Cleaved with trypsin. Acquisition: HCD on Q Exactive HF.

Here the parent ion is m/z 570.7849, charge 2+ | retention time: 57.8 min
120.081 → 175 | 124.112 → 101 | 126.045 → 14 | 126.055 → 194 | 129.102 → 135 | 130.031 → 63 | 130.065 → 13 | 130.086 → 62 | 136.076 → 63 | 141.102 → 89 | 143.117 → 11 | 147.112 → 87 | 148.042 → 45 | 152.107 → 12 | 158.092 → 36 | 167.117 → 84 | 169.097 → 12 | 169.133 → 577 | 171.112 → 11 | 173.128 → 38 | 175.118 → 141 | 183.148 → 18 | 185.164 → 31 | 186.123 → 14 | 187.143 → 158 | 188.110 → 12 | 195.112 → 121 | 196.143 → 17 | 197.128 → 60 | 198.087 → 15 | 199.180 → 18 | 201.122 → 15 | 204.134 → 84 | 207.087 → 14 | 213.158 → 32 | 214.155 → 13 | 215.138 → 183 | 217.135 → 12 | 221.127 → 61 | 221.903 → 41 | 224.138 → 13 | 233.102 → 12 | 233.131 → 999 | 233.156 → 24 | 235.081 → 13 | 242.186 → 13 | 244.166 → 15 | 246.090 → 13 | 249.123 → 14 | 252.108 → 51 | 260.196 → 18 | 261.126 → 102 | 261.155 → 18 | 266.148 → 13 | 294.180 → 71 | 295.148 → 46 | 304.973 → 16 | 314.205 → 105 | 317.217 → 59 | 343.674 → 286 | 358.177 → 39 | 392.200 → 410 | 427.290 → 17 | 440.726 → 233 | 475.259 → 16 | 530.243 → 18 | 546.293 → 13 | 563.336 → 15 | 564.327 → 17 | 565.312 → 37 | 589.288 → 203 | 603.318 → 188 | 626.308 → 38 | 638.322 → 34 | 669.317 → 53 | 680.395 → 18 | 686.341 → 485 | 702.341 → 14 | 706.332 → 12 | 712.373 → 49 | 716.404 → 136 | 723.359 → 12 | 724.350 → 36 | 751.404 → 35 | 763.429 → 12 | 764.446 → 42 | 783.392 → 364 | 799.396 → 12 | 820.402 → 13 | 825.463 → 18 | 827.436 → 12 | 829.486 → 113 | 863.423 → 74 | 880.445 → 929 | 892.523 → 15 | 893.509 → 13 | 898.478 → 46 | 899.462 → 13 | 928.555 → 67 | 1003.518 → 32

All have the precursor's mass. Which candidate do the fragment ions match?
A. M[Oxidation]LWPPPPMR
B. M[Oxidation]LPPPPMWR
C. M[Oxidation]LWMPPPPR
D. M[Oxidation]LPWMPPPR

Final answer: B, M[Oxidation]LPPPPMWR. b and y ions that find a matching peak: 4 for A, 11 for B, 5 for C and 7 for D.

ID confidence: secure
Fragment matches: a2 at 233.13, y7 at 880.45, y5 at 686.34, y6(2+) at 392.20, y6 at 783.39, y5(2+) at 343.67, y7(2+) at 440.73, y4 at 589.29, y1 at 175.12, int. PP at 195.11, b2 at 261.13, int. PP-CO at 167.12, y7-NH3 at 863.42, b3-CH4SO at 294.18, b2-CH4SO at 197.13, y5-NH3 at 669.32, y4(2+) at 295.15, b3 at 358.18, y1-NH3 at 158.09, int. PPPPMW at 706.33